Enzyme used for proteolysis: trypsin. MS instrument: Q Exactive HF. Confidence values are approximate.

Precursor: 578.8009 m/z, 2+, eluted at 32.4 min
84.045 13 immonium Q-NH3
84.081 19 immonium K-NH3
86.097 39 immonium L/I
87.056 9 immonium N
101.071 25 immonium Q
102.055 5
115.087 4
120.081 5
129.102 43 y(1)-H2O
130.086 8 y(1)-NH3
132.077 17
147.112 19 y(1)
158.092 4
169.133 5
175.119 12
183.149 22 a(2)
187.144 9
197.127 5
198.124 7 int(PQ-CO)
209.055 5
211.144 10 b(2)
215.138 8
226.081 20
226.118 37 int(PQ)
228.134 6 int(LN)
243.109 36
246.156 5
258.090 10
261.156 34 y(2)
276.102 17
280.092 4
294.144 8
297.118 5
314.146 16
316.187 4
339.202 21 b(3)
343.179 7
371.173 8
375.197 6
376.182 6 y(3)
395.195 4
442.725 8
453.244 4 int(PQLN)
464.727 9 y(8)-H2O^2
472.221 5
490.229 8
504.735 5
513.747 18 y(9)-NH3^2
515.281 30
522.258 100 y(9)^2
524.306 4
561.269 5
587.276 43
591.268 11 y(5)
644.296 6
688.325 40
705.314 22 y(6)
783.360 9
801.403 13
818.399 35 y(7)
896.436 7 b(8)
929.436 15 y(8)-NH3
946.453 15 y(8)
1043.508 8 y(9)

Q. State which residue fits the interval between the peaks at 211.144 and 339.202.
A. The residue matching the gap of 128.058 is glutamine (Q), residue mass 128.059.

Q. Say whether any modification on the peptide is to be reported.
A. Modifications to report: none.

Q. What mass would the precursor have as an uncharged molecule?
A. 1155.587 Da, calculated as (m/z − 1.00728) × 2.

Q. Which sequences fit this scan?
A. LPQLNSQDNK
P(correct): 0.99

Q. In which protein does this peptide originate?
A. Phytanoyl-CoA hydroxylase interacting protein-like (PHYHIPL, Q32L96), residues 300 to 309.